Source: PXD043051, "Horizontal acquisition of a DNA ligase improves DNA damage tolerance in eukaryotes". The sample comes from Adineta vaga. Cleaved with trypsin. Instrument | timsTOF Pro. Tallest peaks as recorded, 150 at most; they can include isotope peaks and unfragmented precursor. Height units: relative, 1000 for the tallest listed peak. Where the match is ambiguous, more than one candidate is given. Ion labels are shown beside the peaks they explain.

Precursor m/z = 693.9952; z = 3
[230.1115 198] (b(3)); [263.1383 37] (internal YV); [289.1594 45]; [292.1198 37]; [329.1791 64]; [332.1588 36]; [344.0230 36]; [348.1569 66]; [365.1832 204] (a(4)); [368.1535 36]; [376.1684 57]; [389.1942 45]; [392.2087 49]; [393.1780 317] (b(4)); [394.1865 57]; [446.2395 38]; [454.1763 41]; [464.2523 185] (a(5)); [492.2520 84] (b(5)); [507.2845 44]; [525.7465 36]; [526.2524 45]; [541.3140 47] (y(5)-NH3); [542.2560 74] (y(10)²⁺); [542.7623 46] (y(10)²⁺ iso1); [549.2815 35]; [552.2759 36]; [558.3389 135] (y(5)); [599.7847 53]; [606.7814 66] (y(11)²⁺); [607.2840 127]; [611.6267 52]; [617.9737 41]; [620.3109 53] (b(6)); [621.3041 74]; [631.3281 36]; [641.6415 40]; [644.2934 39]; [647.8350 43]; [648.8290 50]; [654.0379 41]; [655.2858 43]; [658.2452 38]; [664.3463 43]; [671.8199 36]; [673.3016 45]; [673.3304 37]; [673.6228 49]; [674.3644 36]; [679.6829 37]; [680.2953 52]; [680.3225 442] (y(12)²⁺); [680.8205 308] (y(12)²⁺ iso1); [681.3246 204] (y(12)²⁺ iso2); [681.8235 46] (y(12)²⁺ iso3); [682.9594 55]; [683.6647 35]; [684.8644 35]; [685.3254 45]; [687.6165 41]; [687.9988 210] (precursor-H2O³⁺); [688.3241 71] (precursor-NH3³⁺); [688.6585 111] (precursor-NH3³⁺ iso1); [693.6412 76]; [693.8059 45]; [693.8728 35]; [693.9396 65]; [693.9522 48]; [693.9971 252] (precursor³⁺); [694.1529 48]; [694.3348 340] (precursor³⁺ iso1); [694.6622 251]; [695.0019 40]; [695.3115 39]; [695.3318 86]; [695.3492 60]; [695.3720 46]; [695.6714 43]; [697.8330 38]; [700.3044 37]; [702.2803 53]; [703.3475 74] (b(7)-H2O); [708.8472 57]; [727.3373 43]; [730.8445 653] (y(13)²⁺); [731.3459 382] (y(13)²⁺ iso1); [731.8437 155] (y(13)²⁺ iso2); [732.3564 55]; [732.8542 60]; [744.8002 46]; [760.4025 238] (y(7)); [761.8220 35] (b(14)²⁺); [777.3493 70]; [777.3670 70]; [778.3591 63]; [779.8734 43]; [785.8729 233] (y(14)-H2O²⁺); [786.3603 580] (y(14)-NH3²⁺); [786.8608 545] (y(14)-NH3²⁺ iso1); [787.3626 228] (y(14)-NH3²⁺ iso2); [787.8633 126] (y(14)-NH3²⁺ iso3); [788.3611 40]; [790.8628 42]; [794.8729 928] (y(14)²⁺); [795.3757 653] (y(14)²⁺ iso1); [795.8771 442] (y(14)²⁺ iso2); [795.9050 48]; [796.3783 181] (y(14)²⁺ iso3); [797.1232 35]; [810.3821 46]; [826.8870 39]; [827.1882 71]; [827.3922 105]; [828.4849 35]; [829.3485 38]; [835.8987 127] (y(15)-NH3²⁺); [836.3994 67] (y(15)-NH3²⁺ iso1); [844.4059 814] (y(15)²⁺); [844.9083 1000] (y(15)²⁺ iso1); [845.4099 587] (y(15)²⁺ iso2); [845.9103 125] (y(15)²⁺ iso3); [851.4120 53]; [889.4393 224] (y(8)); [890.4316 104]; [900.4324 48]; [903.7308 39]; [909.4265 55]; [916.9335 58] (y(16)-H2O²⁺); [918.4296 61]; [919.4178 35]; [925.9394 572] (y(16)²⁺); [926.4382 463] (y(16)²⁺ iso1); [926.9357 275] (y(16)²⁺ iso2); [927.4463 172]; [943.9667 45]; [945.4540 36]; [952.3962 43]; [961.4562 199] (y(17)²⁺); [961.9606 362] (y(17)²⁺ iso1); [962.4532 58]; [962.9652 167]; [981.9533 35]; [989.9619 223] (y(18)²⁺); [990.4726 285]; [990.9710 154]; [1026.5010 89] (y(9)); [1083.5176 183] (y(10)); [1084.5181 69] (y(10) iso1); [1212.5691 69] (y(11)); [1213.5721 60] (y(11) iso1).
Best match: TGAYVQTFEGHESDVNAVR - 99%
Modifications: none; Chemical formula: C89H134N26O32; Monoisotopic mass: 2078.9657 Da; Intensity explained: 73%; Order taken from the database: S13-D14, V15-R19